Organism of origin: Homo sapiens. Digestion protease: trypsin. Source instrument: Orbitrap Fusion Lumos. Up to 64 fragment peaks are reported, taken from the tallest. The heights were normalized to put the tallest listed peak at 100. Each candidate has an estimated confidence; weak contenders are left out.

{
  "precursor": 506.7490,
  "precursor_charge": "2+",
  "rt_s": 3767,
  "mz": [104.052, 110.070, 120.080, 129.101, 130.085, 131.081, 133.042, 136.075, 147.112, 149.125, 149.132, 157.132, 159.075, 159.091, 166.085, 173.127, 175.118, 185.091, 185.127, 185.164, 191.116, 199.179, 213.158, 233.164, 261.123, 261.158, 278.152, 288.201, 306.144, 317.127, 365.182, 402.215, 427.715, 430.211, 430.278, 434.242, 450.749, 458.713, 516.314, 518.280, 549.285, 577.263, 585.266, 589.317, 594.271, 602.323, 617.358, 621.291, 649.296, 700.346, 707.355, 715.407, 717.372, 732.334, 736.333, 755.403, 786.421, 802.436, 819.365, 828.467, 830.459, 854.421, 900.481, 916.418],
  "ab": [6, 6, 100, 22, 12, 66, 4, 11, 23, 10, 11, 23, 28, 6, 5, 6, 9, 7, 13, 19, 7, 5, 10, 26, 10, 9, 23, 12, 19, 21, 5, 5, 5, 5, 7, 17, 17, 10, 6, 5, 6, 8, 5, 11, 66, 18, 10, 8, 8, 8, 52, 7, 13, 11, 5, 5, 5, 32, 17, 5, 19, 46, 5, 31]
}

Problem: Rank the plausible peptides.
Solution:
* SAFLC[+57.0215]GVMK (confidence 99%)

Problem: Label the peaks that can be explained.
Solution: imm. F = 120.08, y5 = 594.27, a2 = 131.08, y6 = 707.36, y7 = 854.42, b2 = 159.08, int(FL-28) = 233.16, y1 = 147.11, y2 = 278.15, y1-18 = 129.10, int(C[+57.0215]GV) = 317.13, b3 = 306.14, y4 = 434.24, y1-17 = 130.09, y2-17 = 261.12, int(FL) = 261.16, imm. M = 104.05, int(LC[+57.0215]GV) = 430.21, y7^2+ = 427.72, imm. C(cam) = 133.04

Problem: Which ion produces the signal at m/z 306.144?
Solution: m/z 306.144 corresponds to b3, i.e. the first 3 residues (SAF), charge 1+.

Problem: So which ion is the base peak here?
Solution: m/z 120.080 corresponds to imm. F, i.e. the immonium ion of phenylalanine.

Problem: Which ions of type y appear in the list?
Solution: y1, y2, y4, y5, y6 and y7.

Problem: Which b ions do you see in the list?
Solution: b2 and b3.